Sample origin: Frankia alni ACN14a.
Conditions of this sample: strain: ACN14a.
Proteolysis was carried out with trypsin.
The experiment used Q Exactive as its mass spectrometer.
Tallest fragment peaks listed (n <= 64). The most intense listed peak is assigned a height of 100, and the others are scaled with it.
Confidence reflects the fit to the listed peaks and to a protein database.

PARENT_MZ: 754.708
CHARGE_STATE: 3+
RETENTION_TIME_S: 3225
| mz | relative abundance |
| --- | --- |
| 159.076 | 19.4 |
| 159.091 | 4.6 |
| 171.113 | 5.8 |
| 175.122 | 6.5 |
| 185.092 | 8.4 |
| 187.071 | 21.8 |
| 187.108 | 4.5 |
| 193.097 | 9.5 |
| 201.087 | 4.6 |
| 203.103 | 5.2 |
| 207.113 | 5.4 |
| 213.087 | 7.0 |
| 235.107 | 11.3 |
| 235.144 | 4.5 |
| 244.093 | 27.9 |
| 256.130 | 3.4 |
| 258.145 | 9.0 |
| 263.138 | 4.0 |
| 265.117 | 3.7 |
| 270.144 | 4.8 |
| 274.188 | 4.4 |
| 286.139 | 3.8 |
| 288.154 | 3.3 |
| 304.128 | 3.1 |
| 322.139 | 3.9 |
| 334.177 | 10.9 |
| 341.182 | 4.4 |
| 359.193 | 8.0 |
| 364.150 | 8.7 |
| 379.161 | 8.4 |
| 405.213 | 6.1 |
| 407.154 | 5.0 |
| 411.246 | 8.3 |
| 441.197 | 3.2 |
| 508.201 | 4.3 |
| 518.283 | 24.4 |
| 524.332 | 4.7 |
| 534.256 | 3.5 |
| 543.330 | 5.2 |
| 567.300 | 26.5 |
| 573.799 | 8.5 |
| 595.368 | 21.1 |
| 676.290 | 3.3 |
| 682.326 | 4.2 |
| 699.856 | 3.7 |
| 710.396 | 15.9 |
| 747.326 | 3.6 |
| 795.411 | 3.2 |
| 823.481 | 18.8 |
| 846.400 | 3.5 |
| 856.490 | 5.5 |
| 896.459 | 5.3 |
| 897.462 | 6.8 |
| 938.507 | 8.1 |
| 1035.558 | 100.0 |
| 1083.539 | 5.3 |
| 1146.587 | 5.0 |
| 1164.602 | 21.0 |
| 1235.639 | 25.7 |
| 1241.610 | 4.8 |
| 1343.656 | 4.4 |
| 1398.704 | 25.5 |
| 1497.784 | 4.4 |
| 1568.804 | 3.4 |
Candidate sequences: {"DAGYTSVAVYAEPDIDALHVR": "99%"}
Modified residues: none | Theoretical neutral mass: 2261.0964 Da | Intensity explained: 83% | Backbone bonds with an ion: 18 of 20 | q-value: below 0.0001 | From protein: biotin carboxylase (accC, Q0RRE8) | Residues: 22-42 | Precursor neutral mass: 2261.102 Da
Peaks accounted for:
- 159.076: a2
- 171.113: VA internal
- 175.122: y1
- 185.092: PD-CO internal
- 187.071: b2
- 187.108: SV internal
- 201.087: AE internal
- 207.113: YA-CO internal
- 213.087: PD internal
- 235.107: YA internal
- 235.144: VY-CO internal
- 244.093: b3
- 258.145: SVA internal
- 263.138: VY internal
- 265.117: YT internal
- 270.144: TSV-H2O internal
- 274.188: y2
- 288.154: TSV internal
- 304.128: GYT-H2O internal
- 322.139: GYT internal
- 334.177: AVY internal
- 359.193: TSVA internal
- 364.150: YAE internal
- 379.161: a4
- 405.213: AVYA internal
- 407.154: b4
- 411.246: y3
- 441.197: PDID internal
- 508.201: b5
- 518.283: y9++
- 524.332: y4
- 573.799: y10-H2O++
- 595.368: y5
- 676.290: b7-H2O
- 699.856: y12++
- 710.396: y6
- 747.326: b8-H2O
- 823.481: y7
- 846.400: b9-H2O
- 938.507: y8
- 1035.558: y9
- 1146.587: y10-H2O
- 1164.602: y10
- 1235.639: y11
- 1398.704: y12
- 1497.784: y13
- 1568.804: y14
Looks chimeric with: TTTTALTDLTGTWTIDPAHSR, charge 3, m/z 753.71; its peaks: b2 203.103, y5 567.300, y6 682.326, y7 795.411, y8 896.459